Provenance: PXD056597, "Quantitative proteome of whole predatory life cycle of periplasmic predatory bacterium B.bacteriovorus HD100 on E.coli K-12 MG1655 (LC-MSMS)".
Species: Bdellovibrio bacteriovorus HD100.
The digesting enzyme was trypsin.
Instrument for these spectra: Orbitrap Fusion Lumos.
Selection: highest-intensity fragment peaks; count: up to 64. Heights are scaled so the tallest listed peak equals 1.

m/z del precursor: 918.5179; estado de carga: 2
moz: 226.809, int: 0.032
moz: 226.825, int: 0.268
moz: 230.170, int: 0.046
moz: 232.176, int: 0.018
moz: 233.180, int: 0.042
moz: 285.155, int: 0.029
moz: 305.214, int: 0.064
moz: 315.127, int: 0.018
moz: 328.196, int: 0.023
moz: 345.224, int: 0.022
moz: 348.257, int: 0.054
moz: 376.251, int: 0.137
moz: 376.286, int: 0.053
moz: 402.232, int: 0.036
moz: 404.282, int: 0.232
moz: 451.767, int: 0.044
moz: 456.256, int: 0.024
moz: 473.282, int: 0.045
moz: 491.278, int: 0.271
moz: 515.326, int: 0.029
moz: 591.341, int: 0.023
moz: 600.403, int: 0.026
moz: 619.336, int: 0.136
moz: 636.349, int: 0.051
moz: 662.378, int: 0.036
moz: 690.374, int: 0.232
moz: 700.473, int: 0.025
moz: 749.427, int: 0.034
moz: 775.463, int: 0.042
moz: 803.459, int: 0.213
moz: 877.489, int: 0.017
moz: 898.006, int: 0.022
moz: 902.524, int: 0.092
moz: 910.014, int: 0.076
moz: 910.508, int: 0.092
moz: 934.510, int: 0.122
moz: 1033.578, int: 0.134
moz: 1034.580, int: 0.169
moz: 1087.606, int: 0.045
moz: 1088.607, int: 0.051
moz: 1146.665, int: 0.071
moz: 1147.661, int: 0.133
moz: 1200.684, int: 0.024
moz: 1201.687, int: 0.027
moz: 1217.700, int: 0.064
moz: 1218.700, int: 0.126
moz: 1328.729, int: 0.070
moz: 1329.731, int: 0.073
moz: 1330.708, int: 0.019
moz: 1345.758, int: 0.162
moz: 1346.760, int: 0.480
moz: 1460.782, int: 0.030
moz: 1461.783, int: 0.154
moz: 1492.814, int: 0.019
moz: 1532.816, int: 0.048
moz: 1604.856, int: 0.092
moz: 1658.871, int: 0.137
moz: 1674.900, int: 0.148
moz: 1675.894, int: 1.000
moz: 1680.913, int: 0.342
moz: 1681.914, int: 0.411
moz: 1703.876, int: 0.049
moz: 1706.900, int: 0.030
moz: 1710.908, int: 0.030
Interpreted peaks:
mz,ion
345.224,y3+ +GIR
473.282,y5+ +GA
636.349,y6+ +Y
749.427,y7+ +L
877.489,y8+ +Q
934.510,y9+ +G
1033.578,y10+ +V
1146.665,y11+ +I
1217.700,y12+ +A
1345.758,y13+ +Q
1460.782,y14+ +D
376.251,b1+ +[+304.2071]-A
491.278,b2+ +D
619.336,b3+ +Q
690.374,b4+ +A
803.459,b5+ +I
902.524,b6+ +V
1087.606,b8+ +GQ
1200.684,b9+ +L
328.196,y3-NH3+
456.256,y5-NH3+
1328.729,y13-NH3+
348.257,a1+
591.341,a3+
662.378,a4+
775.463,a5+
285.155,internal VGQ
315.127,internal DQA
305.214,tag ion
1034.580,y10+ M+1
1088.607,b8+ M+1
1201.687,b9+ M+1
1329.731,y13-NH3+ M+1
Likeliest peptide: [+304.2071]-ADQAIVGQLYGAGIR
Confidence in the match: near certain
Other possibilities: none
Modifications: a TMTpro tag on the N-terminus
Theoretical neutral mass: 1835.0226 Da
Precursor error: -0.7 ppm
Cleavages seen: 11 of 14
Protein match: Putative Zn-dependent protease (tldD, Q6MPA1)
Taxon: Bdellovibrio bacteriovorus
Precursor neutral mass: 1835.021 Da
Residues whose order the peaks leave open: G11-A12, G13-R15